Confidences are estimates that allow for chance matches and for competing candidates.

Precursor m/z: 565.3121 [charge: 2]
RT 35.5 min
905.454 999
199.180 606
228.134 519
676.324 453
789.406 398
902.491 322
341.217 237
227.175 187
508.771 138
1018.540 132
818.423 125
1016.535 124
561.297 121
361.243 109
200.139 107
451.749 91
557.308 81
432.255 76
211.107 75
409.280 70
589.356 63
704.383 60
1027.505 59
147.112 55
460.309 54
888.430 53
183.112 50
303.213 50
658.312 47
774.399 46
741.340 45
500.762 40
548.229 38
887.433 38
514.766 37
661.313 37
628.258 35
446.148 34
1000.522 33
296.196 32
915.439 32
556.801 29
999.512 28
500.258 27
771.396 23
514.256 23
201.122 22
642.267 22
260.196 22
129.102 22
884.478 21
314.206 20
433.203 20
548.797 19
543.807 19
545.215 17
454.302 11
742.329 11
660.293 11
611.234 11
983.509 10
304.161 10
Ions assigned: 129.102 y1-H2O, 147.112 y1, 199.180 internal-LI-CO, 200.139 a2, 211.107 b2-NH3, 227.175 internal-LI, 228.134 b2, 303.213 y2, 341.217 b3, 432.255 y3, 451.749 y7^2+, 454.302 b4, 500.258 y8-NH3^2+, 508.771 y8^2+, 556.801 precursor-NH3^2+, 561.297 y4, 658.312 y5-H2O, 676.324 y5, 771.396 y6-H2O, 789.406 y6, 884.478 y7-H2O, 902.491 y7, 983.509 b8, 999.512 y8-NH3, 1000.522 y8-NH3 M+1, 1016.535 y8
Leading candidate: INLIDEERK
Confidence: 99%
Other candidates: none close
Monoisotopic mass: 1128.6139 Da; Precursor mass error: -3.8 ppm; Explained intensity: 60%; Backbone bonds with an ion: 8 of 8; Stretches of unproven order: none

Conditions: The sample material stems from Homo sapiens. Precursor fragmentation: HCD.